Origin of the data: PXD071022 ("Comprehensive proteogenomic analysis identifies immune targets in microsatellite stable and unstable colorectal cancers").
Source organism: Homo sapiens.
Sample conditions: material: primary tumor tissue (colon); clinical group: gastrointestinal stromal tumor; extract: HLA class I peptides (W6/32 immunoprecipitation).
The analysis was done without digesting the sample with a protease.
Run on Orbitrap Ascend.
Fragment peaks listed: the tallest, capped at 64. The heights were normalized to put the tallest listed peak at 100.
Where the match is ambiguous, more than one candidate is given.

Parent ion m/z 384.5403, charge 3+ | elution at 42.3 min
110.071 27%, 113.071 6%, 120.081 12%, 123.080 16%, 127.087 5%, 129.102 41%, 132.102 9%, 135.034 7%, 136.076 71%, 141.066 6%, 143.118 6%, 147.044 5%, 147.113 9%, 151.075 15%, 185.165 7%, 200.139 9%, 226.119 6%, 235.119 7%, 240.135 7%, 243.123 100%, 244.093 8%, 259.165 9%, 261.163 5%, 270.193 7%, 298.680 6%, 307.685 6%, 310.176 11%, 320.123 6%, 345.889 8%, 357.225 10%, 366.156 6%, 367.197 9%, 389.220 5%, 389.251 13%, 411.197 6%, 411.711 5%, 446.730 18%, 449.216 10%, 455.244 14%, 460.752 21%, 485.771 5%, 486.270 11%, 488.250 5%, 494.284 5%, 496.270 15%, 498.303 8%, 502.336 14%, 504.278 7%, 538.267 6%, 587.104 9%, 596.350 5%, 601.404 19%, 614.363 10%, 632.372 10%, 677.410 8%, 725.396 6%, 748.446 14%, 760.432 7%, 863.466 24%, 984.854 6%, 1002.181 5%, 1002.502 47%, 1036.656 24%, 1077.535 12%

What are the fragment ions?
127.09 = b2-NH3++ | 132.10 = y1 | 136.08 = Y immonium | 270.19 = b2 | 298.68 = b5-H2O++ | 307.69 = b5++ | 357.23 = b3 | 389.22 = b6++ | 446.73 = b7++ | 596.35 = b5-H2O | 614.36 = b5 | 1002.50 = b8-H2O

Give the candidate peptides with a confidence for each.
* RLSKEYDQL	confident, 99%

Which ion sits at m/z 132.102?
m/z 132.102 = y1; the last residue (L), charge 1+.

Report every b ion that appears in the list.
b2, b3, b5, b6 and b7.

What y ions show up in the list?
y1.